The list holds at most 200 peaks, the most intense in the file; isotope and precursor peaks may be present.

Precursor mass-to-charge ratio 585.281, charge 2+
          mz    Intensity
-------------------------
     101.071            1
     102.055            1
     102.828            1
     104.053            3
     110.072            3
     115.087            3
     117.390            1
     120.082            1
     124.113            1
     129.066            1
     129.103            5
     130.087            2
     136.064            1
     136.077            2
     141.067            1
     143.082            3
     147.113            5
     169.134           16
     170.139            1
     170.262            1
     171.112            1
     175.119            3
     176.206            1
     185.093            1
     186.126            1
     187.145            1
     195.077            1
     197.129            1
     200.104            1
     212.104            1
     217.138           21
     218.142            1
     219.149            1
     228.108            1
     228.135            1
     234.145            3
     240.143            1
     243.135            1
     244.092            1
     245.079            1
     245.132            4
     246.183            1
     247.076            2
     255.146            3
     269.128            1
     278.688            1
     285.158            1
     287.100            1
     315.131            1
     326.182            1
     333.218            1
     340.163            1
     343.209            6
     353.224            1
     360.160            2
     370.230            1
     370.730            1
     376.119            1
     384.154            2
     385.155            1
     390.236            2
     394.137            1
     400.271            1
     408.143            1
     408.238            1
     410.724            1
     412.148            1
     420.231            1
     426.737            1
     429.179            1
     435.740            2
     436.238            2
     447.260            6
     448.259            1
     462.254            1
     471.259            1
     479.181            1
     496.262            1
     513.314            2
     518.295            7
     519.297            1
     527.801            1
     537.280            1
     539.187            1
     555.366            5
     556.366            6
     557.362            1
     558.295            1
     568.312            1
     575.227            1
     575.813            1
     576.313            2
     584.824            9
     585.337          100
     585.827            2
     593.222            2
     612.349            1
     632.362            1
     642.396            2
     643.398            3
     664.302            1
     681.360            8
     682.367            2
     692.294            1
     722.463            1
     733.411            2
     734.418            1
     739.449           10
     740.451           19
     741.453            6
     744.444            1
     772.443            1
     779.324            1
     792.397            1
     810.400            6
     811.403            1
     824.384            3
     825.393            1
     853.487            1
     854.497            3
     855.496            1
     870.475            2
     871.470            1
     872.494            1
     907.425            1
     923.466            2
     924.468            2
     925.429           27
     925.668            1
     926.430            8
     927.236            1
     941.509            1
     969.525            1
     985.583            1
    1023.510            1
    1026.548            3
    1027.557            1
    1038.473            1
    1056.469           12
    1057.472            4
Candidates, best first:
1. IMDEYAGGVSK, probability 0.99
Modifications: none
Elemental formula: C50H80N12O18S
Monoisotopic mass: 1168.5434 Da
Share of listed intensity explained: 33%
Backbone bonds with an ion: 10 of 10
Residues whose order the peaks leave open: none
Ions assigned: 101.071 internal AG-CO, 102.055 immonium E, 104.053 immonium M, 129.066 internal AG, 129.103 y1-H2O, 130.087 y1-NH3, 136.077 immonium Y, 147.113 y1, 217.138 a2, 218.142 a2+i, 234.145 y2, 245.079 internal DE, 245.132 b2, 247.076 internal MD, 285.158 internal AGGV, 333.218 y3, 360.160 b3, 376.119 internal MDE, 390.236 y4, 408.143 internal DEY, 447.260 y5, 448.259 y5+i, 479.181 internal DEYA, 518.295 y6, 519.297 y6+i, 681.360 y7, 682.367 y7+i, 792.397 y8-H2O, 810.400 y8, 811.403 y8+i, 907.425 y9-H2O, 925.429 y9, 926.430 y9+i, 1056.469 y10, 1057.472 y10+i

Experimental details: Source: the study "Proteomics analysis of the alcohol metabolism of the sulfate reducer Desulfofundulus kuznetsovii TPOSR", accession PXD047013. The sample analysed here came from Desulfofundulus sp. TPOSR. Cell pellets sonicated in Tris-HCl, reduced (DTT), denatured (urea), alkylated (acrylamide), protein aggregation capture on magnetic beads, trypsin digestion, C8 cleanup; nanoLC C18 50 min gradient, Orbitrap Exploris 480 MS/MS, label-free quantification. Experimental condition: strain: TPOSR (DSM 110707); genome: GCF_011393055.1; material: cells; treatment: lactate (20 mM) as electron donor; time: mid-exponential phase. Protease used: trypsin. MS instrument: Orbitrap Exploris 480 | fragmentation: HCD.